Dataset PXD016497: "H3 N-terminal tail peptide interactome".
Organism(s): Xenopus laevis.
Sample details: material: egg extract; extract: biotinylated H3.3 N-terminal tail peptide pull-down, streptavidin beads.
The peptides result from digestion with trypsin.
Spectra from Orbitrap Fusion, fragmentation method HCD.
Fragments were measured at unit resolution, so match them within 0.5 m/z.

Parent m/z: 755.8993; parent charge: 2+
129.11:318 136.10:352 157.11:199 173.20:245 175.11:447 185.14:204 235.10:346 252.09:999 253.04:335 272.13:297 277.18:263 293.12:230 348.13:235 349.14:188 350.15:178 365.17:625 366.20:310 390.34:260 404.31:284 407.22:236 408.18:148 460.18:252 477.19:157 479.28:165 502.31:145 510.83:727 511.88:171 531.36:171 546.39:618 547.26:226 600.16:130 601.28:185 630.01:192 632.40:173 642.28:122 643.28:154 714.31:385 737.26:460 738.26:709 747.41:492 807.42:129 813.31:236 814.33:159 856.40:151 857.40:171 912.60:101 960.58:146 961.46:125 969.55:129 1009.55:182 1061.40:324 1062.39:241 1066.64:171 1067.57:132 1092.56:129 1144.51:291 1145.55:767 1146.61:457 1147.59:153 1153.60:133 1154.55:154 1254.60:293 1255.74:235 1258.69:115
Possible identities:
  QQTSGPVVLAEEPR - 99%
Modified residues: none
Formula: C64H107N19O23
Calculated mass: 1509.7787 Da
Share of listed intensity explained: 21%
Backbone bonds with an ion: 10 of 13
Taxon: Xenopus laevis
Peak identities:
ion	m/z
y1+	175.11
y2+	272.13
y5+	601.28
y6+	714.31
y7+	813.31
y7++	407.22
y8+	912.60
y9+	1009.55
y10+	1066.64
y11+	1153.60
y12+	1254.60
b5+	502.31
y1-H2O+	157.11
b11-H2O+	1092.56
y7+ isotope	814.33
y10+ isotope	1067.57
y12+ isotope	1255.74